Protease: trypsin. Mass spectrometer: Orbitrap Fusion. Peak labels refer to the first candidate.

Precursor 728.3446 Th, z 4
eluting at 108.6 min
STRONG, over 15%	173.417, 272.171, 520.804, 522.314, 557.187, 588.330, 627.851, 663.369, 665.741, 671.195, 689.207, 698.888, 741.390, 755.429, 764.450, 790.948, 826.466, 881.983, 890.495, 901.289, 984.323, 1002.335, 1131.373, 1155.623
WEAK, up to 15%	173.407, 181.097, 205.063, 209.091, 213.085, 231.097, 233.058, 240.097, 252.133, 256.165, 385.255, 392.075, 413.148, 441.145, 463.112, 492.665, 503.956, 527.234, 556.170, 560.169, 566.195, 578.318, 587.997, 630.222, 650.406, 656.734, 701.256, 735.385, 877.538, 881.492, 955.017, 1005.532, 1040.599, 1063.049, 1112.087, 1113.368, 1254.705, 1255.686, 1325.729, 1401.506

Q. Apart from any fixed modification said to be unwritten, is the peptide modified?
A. Yes, the peptide carries carboxymethylation on C4.

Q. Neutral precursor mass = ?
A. 2909.349 Da, the result of (m/z minus 1.00728) times 4.

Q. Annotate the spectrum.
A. y2 +PR = 272.171 | y3 +L = 385.255 | y4 +H = 522.314 | y5 +K = 650.406 | y6 +N = 764.450 | y7 +I = 877.538 | y8 +Y = 1040.599 | y8^2 = 520.804 | y9 +D = 1155.623 | y9^2 = 578.318 | y10 +V = 1254.705 | y10^2 = 627.851 | y11 +A = 1325.729 | y11^2 = 663.369 | y12^2 +A = 698.888 | y13^2 +L = 755.429 | y13^3 = 503.956 | y14^2 +A = 790.948 | y15^2 +A = 826.466 | y16^2 +Q = 890.495 | y17^2 +E = 955.017 | y18^2 +T = 1005.532 | y19^2 +D = 1063.049 | y20^3 +P = 741.390 | b6 = 689.207 | b8 +PD = 901.289 | b9 +T = 1002.335 | b10 +E = 1131.373 | b13 +QAA = 1401.506 | y16-18^2 = 881.492 | y16-17^2 = 881.983 | b2-18 = 209.091 | b4-18 = 441.145 | b5-18 = 556.170 | b6-18 = 671.195 | b9-18 = 984.323 | b10-18 = 1113.368 | internal AC(cm)-28 = 205.063 | internal DP = 213.085 | internal TE = 231.097 | internal AC(cm) = 233.058 | internal AAL = 256.165 | internal C(cm)DD = 392.075 | internal AC(cm)DD = 463.112 | internal PAC(cm)DD = 560.169

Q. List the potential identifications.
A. EPAC(cm)DDPDTEQAALAAVDYINKHLPR (confidence 0.95)

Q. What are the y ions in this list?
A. y2, y3, y4, y5, y6, y7, y8, y9, y10, y11, y12, y13, y14, y15, y16, y17, y18, y19 and y20.

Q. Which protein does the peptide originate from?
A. Alpha-2-HS-glycoprotein (AHSG, P12763, Bos taurus), residues 29 to 54.

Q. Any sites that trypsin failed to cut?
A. 1 altogether: after K22.

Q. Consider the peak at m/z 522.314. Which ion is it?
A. That's y4 at m/z 522.314, in other words the last 4 residues (HLPR), charge 1+.